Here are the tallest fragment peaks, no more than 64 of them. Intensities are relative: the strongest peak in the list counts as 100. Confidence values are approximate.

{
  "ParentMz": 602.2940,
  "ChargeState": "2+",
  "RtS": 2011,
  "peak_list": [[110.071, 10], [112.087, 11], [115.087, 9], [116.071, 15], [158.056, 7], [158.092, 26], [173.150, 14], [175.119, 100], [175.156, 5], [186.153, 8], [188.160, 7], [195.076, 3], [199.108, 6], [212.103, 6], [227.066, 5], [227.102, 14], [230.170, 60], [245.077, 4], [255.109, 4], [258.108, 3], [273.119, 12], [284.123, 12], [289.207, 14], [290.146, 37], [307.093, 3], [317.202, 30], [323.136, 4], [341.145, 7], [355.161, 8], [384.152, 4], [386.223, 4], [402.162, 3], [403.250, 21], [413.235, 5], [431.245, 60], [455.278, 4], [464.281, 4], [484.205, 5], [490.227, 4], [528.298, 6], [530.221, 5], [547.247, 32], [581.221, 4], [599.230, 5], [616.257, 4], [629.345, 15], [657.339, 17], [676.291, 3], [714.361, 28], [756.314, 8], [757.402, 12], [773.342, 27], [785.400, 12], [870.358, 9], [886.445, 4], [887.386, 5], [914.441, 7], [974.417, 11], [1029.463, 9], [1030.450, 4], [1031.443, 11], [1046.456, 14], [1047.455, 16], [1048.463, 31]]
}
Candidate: (+229.16)-SNPEGAEDR
Probability correct: 0.99
Lower-ranked matches: none found
Chemical formula: C45[13C]4H79N14[15N]O20
Calculated mass: 1202.5730 Da
Bond coverage: 8 of 8
Residues the ladder does not order: none
Identified fragments:
y1: 175.119
y2: 290.146
y4: 490.227
y5: 547.247
y6: 676.291
y7: 773.342
y8: 887.386
b1: 317.202
b2: 431.245
b3: 528.298
b4: 657.339
b5: 714.361
b6: 785.400
b7: 914.441
b8: 1029.463
y1-NH3: 158.092
y2-NH3: 273.119
y3-NH3: 402.162
y5-NH3: 530.221
y7-NH3: 756.314
y8-NH3: 870.358
b2-H2O: 413.235
a1: 289.207
a2: 403.250
a4: 629.345
a6: 757.402
a7: 886.445
int PE-CO: 199.108
int NP: 212.103
int ED-H2O: 227.066
int PE: 227.102
int ED: 245.077
int EGA: 258.108
int PEG: 284.123
int NPE-H2O: 323.136
int NPE: 341.145
int PEGA: 355.161
int PEGAE: 484.205
int PEGAED: 599.230
R-NH3 immonium: 112.087
whole tag: 230.170

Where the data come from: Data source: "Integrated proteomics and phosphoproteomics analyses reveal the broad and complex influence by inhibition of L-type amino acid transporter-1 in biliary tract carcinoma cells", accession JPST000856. The origin of the sample is Homo sapiens. Recorded for this sample: strain: KKU-055; material: biliary tract cancer cells; extract: whole proteome. Proteins were subjected to digestion with trypsin. The data come from Q Exactive.